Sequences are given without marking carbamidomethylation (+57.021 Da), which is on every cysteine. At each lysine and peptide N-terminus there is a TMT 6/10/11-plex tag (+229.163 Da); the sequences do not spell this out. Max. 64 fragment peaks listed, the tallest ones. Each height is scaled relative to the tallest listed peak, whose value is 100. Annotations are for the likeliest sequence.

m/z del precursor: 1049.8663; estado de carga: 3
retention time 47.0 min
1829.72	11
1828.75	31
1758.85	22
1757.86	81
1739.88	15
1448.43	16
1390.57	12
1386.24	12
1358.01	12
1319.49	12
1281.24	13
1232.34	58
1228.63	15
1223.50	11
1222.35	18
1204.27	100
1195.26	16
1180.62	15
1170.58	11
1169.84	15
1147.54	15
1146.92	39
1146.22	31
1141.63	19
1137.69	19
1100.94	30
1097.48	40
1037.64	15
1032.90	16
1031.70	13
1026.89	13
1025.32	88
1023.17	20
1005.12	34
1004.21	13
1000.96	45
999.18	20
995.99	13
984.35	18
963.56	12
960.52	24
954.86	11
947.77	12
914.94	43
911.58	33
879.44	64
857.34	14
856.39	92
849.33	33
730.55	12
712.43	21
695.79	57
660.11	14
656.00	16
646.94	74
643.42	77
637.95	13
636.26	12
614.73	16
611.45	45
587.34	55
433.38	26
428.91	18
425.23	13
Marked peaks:
y2 433.38
y4 643.42
y8 1222.35
y9 1319.49
y10 1390.57
y10(2+) 695.79
y15(2+) 960.52
y16(2+) 1004.21
y19(2+) 1146.92
y22(2+) 1281.24
b1 587.34
b4 856.39
b4(2+) 428.91
b7 1141.63
b8 1228.63
b8(2+) 614.73
b13 1757.86
b13(2+) 879.44
b14 1828.75
b14(2+) 914.94
b15(2+) 963.56
b17(2+) 1100.94
b18(2+) 1169.84
b21(2+) 1358.01
y5-98 712.43
y6-98 849.33
y6-98(2+) 425.23
y9-98(2+) 611.45
y10-98(2+) 646.94
y19-98(2+) 1097.48
y19-18(2+) 1137.69
b13-18 1739.88
y15-98(2+) or y14(2+) 911.58
y20(2+) or b19-98(2+) 1204.27
y21(2+) or y22-98(2+) 1232.34
b4 isotope 857.34
y8 isotope 1223.50
b13 isotope 1758.85
b14 isotope 1829.72
Suggested sequence: KPGDGEVSPSTEDAPFQHS[Phospho]PLGK, 99%
Modified residues: phosphorylation on S19
Chemical formula: C127[13C]12H219N31[15N]3O46P
Precursor error: -3.9 ppm
Explained intensity: 72%
Protein match: Germinal-center associated nuclear protein (MCM3AP, O60318)
Organism: Homo sapiens

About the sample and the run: Material from Homo sapiens was analysed. Sample details: strain: HEK293T; material: cells; extract: phosphopeptide enrichment (Fe-NTA); fraction: 6. The peptides result from digestion with trypsin. Data were collected with CID fragmentation on Orbitrap Fusion Lumos. MS2 resolution: low (0.5 m/z tolerance).